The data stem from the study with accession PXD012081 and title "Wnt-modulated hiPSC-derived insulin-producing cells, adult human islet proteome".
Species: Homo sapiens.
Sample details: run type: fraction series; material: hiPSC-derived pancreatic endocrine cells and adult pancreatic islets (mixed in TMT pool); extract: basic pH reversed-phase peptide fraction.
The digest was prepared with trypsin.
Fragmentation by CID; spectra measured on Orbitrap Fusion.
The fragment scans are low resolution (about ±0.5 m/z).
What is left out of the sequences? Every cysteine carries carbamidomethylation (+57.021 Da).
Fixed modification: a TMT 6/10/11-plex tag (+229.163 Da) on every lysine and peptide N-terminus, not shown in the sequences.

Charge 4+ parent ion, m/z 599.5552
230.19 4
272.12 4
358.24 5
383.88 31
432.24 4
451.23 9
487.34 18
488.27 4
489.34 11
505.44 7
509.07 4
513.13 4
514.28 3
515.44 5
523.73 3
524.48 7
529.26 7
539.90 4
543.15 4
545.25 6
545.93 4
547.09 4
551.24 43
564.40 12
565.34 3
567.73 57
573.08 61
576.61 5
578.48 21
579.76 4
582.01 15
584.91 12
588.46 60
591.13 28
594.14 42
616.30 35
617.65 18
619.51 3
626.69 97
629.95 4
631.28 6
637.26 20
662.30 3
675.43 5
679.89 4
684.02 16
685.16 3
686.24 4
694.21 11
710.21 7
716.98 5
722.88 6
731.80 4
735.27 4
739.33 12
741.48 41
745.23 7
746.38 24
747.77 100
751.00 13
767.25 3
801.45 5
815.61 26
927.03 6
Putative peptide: QEEERQDGGQNESFKR
Conf.: 0.99
Chemical formula: C93[13C]8H161N29[15N]2O36
Share of listed intensity explained: 65%
Backbone bonds with an ion: 12 of 15
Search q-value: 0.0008
Source protein: Probable ATP-dependent RNA helicase DDX46 (DDX46, Q7L014)
Protein's organism: Homo sapiens
Precursor neutral mass: 2394.192 Da
Residues the ladder does not order: S13-K15
Peak assignments:
230.19 4 ?
272.12 4 ?
358.24 5 b1
383.88 31 y4^2
432.24 4 ?
451.23 9 b5^2
487.34 18 b2
488.27 4 b2 13C
489.34 11 ?
505.44 7 ?
509.07 4 ?
513.13 4 ?
514.28 3 ?
515.44 5 ?
523.73 3 ?
524.48 7 ?
529.26 7 ?
539.90 4 ?
543.15 4 ?
545.25 6 ?
545.93 4 ?
547.09 4 ?
551.24 43 y12^3
564.40 12 ?
565.34 3 ?
567.73 57 ?
573.08 61 b7^2
576.61 5 ?
578.48 21 ?
579.76 4 ?
582.01 15 ?
584.91 12 ?
588.46 60 a3
591.13 28 ?
594.14 42 y13^3
616.30 35 b3
617.65 18 ?
619.51 3 ?
626.69 97 y9^2
629.95 4 b9^2
631.28 6 ?
637.26 20 y14^3
662.30 3 ?
675.43 5 ?
679.89 4 ?
684.02 16 y10^2
685.16 3 ?
686.24 4 ?
694.21 11 b10^2
710.21 7 ?
716.98 5 ?
722.88 6 ?
731.80 4 ?
735.27 4 ?
739.33 12 y11-NH3^2 or y11-H2O^2
741.48 41 b15^3
745.23 7 b4
746.38 24 ?
747.77 100 y11^2
751.00 13 b11^2
767.25 3 ?
801.45 5 ?
815.61 26 b12^2
927.03 6 ?